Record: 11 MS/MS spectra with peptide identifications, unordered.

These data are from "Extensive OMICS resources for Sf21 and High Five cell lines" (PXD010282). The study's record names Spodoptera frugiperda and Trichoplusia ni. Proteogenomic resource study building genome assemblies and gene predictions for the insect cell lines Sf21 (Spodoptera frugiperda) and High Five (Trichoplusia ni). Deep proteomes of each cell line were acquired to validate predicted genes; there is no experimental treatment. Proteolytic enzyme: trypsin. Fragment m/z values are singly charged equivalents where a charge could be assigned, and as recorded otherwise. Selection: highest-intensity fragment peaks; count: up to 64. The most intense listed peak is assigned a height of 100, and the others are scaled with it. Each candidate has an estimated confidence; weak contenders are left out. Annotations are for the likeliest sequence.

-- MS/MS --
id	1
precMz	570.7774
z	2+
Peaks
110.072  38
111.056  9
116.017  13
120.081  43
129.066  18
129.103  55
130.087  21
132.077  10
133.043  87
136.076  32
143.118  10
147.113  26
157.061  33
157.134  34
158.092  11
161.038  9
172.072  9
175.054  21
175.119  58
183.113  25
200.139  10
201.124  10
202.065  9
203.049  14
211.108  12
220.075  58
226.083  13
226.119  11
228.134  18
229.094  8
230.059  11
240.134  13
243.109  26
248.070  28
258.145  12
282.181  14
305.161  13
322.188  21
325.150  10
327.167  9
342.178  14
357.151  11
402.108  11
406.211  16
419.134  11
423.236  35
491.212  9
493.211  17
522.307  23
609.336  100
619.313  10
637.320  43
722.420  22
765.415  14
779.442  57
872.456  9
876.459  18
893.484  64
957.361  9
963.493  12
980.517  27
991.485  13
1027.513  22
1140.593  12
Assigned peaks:
175.119 → y_1 +R
322.188 → y_2 +F
423.236 → y_3 +T
522.307 → y_4 +V
609.336 → y_5 +S
722.420 → y_6 +L
779.442 → y_7 +G
893.484 → y_8 +N
980.517 → y_9 +S
248.070 → b_2 +C(cam)S
419.134 → b_4 +NG
158.092 → y_1-NH3
305.161 → y_2-NH3
406.211 → y_3-NH3
876.459 → y_8-NH3
963.493 → y_9-NH3
230.059 → b_2-H2O
402.108 → b_4-NH3
133.043 → a_1
220.075 → a_2
172.072 → int(NG)
183.113 → int(LS-H2O)
201.124 → int(LS)
240.134 → int(GLS-H2O)
258.145 → int(GLS)
120.081 → imm(F)
Peptide candidates: {"C(cam)SNGLSVTFR": "firm, 99%"}
Modifications: carbamidomethylation on C1; Molecular formula: C47H77N15O16S; Measured neutral mass: 1139.540 Da

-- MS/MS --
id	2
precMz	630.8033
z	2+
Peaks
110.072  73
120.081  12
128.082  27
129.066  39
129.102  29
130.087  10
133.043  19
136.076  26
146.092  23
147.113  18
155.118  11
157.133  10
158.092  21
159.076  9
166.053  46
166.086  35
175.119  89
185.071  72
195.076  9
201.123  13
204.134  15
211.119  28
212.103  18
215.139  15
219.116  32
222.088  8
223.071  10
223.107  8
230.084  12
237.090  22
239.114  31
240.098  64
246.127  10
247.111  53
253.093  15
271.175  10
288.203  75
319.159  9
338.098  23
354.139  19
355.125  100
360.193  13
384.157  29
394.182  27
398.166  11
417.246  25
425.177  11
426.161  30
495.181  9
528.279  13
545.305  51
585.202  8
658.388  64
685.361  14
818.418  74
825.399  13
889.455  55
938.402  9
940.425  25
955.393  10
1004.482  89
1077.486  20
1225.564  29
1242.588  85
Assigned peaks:
175.119 → y_1 +R
288.203 → y_2 +L
417.246 → y_3 +E
545.305 → y_4 +Q
658.388 → y_5 +L
818.418 → y_6 +C(cam)
889.455 → y_7 +A
1004.482 → y_8 +D
158.092 → y_1-NH3
271.175 → y_2-NH3
528.279 → y_4-NH3
239.114 → b_2-H2O
240.098 → b_2-NH3
354.139 → b_3-H2O
355.125 → b_3-NH3
425.177 → b_4-H2O
426.161 → b_4-NH3
585.202 → b_5-H2O
955.393 → b_8-H2O
133.043 → imm(C(cam))
Peptide candidates: {"QQDAC(cam)LQELR": "firm, 99%"}
Modifications: carbamidomethylation on C5; Molecular formula: C50H85N17O19S; Measured neutral mass: 1259.592 Da

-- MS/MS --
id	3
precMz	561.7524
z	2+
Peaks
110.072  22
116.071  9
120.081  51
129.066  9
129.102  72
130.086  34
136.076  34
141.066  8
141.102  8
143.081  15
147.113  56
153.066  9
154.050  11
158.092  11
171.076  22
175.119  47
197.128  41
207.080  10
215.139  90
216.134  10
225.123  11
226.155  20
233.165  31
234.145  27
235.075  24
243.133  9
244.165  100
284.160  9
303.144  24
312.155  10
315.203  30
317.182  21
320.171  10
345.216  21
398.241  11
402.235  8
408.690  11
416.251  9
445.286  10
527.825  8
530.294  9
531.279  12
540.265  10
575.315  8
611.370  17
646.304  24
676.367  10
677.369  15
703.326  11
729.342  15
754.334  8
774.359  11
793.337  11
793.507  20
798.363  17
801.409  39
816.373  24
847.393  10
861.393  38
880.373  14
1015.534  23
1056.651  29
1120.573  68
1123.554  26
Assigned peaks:
147.113 → y_1 +K
244.165 → y_2 +P
345.216 → y_3 +T
416.251 → y_4 +A
531.279 → y_5 +D
646.304 → y_6 +D
793.337 → y_7 +M(ox)
880.373 → y_8 +S
243.133 → b_2 +EL
129.102 → y_1-H2O
130.086 → y_1-NH3
226.155 → y_2-H2O
398.241 → y_4-H2O
729.342 → y_7-CH4SO
816.373 → y_8-CH4SO
225.123 → b_2-H2O
312.155 → b_3-H2O
215.139 → a_2
Peptide candidates: {"ELSM(ox)DDATPK": "firm, 99%"}
Modifications: oxidation on M4; Molecular formula: C45H75N11O20S; Measured neutral mass: 1121.490 Da

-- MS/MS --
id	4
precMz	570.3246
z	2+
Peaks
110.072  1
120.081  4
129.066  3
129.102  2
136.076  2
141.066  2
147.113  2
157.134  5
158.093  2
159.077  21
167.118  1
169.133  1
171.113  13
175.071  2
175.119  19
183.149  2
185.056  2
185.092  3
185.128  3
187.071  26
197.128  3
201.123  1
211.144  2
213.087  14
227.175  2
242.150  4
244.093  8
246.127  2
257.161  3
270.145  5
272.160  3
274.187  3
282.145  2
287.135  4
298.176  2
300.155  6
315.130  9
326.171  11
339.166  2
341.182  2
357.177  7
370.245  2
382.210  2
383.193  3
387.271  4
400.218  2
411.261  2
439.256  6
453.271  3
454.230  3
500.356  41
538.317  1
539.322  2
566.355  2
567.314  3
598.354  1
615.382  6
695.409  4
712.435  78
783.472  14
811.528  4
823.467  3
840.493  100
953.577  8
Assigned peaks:
175.119 → y_1 +R
274.187 → y_2 +V
387.271 → y_3 +L
500.356 → y_4 +L
615.382 → y_5 +D
712.435 → y_6 +P
783.472 → y_7 +A
840.493 → y_8 +G
953.577 → y_9 +I
187.071 → b_2 +DA
300.155 → b_3 +I
357.177 → b_4 +G
158.093 → y_1-NH3
257.161 → y_2-NH3
370.245 → y_3-NH3
598.354 → y_5-NH3
695.409 → y_6-NH3
823.467 → y_8-NH3
282.145 → b_3-H2O
339.166 → b_4-H2O
159.077 → a_2
272.160 → a_3
129.066 → int(GA)
157.134 → int(AI-CO)
171.113 → int(IG)
185.092 → int(PD-CO)
185.128 → int(AI)
213.087 → int(PD)
227.175 → int(LL)
242.150 → int(AIG)
326.171 → int(PDL)
439.256 → int(PDLL)
Peptide candidates: {"DAIGAPDLLVR": "firm, 99%"}
Modifications: none; Molecular formula: C50H86N14O16; Measured neutral mass: 1138.635 Da

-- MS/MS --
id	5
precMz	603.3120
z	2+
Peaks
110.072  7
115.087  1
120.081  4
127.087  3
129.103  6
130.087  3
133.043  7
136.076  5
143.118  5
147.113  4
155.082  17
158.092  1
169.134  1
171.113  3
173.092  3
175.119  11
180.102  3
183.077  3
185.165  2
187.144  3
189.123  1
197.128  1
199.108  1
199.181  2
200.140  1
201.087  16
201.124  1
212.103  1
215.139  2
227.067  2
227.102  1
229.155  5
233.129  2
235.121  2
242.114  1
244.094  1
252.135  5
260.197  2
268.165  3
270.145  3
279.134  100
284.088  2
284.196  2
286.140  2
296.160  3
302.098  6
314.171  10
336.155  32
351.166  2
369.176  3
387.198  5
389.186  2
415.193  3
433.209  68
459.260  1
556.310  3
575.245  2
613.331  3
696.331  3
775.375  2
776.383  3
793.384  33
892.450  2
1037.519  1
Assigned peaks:
175.119 → y_1 +R
696.331 → y_6
793.384 → y_7 +P
892.450 → y_8 +V
201.087 → b_2 +EA
314.171 → b_3 +L
158.092 → y_1-NH3
775.375 → y_7-H2O
183.077 → b_2-H2O
296.160 → b_3-H2O
173.092 → a_2
242.114 → int(PGS)
284.196 → int(ALV)
136.076 → imm(Y)
Peptide candidates: {"EALVPGSVYDR": "firm, 99%"}
Modifications: none; Molecular formula: C53H84N14O18; Measured neutral mass: 1204.609 Da

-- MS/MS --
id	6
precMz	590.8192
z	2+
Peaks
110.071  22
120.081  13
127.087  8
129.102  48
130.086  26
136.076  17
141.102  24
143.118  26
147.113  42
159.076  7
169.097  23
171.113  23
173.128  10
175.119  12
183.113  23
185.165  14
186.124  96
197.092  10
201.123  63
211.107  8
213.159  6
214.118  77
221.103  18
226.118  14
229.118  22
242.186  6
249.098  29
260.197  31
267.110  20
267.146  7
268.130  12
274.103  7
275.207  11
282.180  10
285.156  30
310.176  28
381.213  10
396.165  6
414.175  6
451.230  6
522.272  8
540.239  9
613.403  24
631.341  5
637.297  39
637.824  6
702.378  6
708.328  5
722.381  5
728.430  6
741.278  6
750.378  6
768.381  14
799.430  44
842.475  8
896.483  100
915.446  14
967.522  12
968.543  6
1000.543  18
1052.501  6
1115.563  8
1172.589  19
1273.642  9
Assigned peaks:
147.113 → y_1 +K
260.197 → y_2 +L
631.341 → y_6
702.378 → y_7 +A
799.430 → y_8 +P
896.483 → y_9 +P
967.522 → y_10 +A
214.118 → b_2 +NV
285.156 → b_3 +A
129.102 → y_1-H2O
130.086 → y_1-NH3
242.186 → y_2-H2O
197.092 → b_2-NH3
267.146 → b_3-H2O
268.130 → b_3-NH3
186.124 → a_2
451.230 → int(PPANA)
540.239 → int(PANAAD)
Peptide candidates: {"NVAPPANAADLK": "firm, 99%"}
Modifications: none; Molecular formula: C51H85N15O17; Measured neutral mass: 1179.624 Da

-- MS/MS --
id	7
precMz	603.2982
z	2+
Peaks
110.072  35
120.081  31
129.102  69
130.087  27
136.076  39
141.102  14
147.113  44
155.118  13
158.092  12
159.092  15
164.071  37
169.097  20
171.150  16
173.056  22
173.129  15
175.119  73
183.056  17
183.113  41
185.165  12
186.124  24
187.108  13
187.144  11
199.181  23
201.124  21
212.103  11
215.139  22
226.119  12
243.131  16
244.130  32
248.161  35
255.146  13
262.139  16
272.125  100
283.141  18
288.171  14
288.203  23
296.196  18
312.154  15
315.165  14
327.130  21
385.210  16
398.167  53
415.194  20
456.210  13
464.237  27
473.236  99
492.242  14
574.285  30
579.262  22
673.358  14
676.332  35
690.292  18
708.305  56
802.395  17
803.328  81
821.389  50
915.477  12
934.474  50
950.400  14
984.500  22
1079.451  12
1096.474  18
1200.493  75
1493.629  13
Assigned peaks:
147.113 → y_1 +K
248.161 → y_2 +T
464.237 → y_4 +SE
579.262 → y_5 +D
708.305 → y_6 +E
821.389 → y_7 +I
934.474 → y_8 +L
173.056 → b_2 +DG
272.125 → b_3 +V
385.210 → b_4 +L
129.102 → y_1-H2O
130.087 → y_1-NH3
690.292 → y_6-H2O
244.130 → a_3
Peptide candidates: {"DGVLIEDSETK": "firm, 99%"}
Modifications: none; Molecular formula: C50H84N12O22; Measured neutral mass: 1204.582 Da

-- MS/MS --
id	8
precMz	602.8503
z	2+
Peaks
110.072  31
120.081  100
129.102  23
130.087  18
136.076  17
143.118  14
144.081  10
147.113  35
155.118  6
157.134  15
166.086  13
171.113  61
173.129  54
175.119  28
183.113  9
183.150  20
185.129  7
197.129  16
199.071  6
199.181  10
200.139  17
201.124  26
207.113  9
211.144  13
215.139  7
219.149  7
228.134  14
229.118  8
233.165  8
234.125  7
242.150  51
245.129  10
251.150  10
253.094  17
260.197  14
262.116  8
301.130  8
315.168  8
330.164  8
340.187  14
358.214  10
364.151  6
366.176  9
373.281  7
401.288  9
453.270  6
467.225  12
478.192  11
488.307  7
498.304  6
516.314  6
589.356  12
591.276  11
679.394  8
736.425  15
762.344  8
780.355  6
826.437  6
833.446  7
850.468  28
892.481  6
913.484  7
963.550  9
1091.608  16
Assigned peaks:
147.113 → y_1 +K
260.197 → y_2 +I
373.281 → y_3 +I
488.307 → y_4 +D
589.356 → y_5 +T
736.425 → y_6 +F
850.468 → y_7 +N
963.550 → y_8 +L
1091.608 → y_10 +GA
171.113 → b_2 +LG
242.150 → b_3 +A
129.102 → y_1-H2O
130.087 → y_1-NH3
833.446 → y_7-NH3
143.118 → a_2
157.134 → int(AL-CO)
185.129 → int(AL)
200.139 → int(LN-CO)
201.124 → int(DI-CO)
228.134 → int(LN)
229.118 → int(DI)
234.125 → int(NF-CO)
262.116 → int(NF)
330.164 → int(TDI)
364.151 → int(FTD)
478.192 → int(NFTD)
120.081 → imm(F)
Peptide candidates: {"LGALNFTDIIK": "firm, 99%"}
Modifications: none; Molecular formula: C56H93N13O16; Measured neutral mass: 1203.686 Da

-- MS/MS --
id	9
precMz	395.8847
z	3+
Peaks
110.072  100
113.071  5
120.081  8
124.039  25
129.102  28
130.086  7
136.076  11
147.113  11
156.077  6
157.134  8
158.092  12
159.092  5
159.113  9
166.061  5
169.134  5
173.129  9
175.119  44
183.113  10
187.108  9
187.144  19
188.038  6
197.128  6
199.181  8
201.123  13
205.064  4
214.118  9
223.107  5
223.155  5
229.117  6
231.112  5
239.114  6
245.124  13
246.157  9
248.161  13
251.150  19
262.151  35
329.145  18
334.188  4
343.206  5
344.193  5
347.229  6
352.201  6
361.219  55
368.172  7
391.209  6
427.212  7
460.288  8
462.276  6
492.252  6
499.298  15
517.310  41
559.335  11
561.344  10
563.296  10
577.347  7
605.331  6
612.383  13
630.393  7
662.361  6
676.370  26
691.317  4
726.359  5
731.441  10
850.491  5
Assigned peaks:
175.119 → y_1 +R
262.151 → y_2 +S
361.219 → y_3 +V
460.288 → y_4 +V
517.310 → y_5 +G
630.393 → y_6 +L
731.441 → y_7 +T
205.064 → b_2 +GM(ox)
726.359 → b_7
158.092 → y_1-NH3
245.124 → y_2-NH3
343.206 → y_3-H2O
344.193 → y_3-NH3
499.298 → y_5-H2O
612.383 → y_6-H2O
850.491 → y_8-H2O
391.209 → b_4-CH4SO
662.361 → b_7-CH4SO
159.113 → int(VS-CO)
187.108 → int(VS)
223.155 → int(LH-CO)
239.114 → int(HT)
251.150 → int(LH)
334.188 → int(LHT-H2O)
352.201 → int(LHT)
110.072 → imm(H)
Peptide candidates: {"GM(ox)LHTLGVVSR": "firm, 99%"}
Modifications: oxidation on M2; Molecular formula: C50H88N16O15S; Measured neutral mass: 1184.632 Da

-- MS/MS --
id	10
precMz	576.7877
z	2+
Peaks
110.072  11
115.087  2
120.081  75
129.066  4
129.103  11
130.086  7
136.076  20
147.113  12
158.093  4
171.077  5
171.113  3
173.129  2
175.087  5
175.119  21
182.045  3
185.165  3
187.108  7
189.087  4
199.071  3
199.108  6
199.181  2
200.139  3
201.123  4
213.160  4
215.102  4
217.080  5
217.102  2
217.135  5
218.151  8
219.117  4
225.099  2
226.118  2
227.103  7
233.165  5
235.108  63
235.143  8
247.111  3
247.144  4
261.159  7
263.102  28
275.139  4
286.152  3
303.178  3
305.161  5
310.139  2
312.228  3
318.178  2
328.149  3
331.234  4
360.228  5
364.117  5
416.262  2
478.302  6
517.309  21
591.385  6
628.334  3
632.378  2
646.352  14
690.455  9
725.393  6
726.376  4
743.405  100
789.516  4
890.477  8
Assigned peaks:
175.119 → y_1 +R
303.178 → y_2 +Q
416.262 → y_3 +L
517.309 → y_4 +T
646.352 → y_5 +E
743.405 → y_6 +P
890.477 → y_7 +F
263.102 → b_2 +DF
158.093 → y_1-NH3
286.152 → y_2-NH3
725.393 → y_6-H2O
726.376 → y_6-NH3
235.108 → a_2
199.108 → int(PE-CO)
227.103 → int(PE)
310.139 → int(PET-H2O)
328.149 → int(PET)
120.081 → imm(F)
Peptide candidates: {"DFFPETLQR": "firm, 99%"}
Modifications: none; Molecular formula: C53H77N13O16; Measured neutral mass: 1151.561 Da

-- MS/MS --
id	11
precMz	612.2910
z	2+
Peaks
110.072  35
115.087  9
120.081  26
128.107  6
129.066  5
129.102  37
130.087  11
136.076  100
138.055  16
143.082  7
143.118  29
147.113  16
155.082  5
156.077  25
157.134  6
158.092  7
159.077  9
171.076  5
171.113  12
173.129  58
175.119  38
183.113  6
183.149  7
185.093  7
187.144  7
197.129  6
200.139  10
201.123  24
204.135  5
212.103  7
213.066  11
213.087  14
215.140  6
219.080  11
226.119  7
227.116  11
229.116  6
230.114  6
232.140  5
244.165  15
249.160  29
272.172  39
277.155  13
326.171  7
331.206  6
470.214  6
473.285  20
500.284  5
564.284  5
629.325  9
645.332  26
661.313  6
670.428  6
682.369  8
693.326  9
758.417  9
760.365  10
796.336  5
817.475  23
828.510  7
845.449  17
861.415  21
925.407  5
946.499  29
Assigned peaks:
175.119 → y_1 +R
564.284 → y_4 +EM(ox)L
693.326 → y_5 +E
925.407 → y_7 +TM
171.113 → b_2 +GL
158.092 → y_1-NH3
500.284 → y_4-CH4SO
629.325 → y_5-CH4SO
760.365 → y_6-CH4SO
861.415 → y_7-CH4SO
143.118 → a_2
Peptide candidates: {"GLQTMEEM(ox)LR": "good, 90%"}
Modifications: oxidation on M8; Molecular formula: C49H86N14O18S2; Measured neutral mass: 1222.567 Da